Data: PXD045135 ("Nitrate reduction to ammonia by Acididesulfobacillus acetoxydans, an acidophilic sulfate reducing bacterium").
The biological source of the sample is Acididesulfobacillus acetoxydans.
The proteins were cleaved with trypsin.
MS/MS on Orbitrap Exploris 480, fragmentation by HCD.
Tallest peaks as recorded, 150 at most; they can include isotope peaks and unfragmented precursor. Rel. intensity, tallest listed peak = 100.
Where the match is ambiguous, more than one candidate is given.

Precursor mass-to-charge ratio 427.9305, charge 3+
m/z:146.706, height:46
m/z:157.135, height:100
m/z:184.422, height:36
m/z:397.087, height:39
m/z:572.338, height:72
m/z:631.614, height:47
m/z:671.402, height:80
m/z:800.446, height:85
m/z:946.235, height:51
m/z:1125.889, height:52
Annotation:
* 572.338 = y4
* 671.402 = y5 +V
* 800.446 = y6 +E
* 157.135 = a2
Leading candidate: ALALLEVFHLR [highly likely, 90%]
Bond coverage: 3 of 10; Protein: ABC transporter (DEACI_0432, A0A8S0VVM5); Protein positions: 131-141; Organism: Acididesulfobacillus acetoxydans; Observed mass: 1280.770 Da; Residues whose order the peaks leave open: A1-L5, F8-R11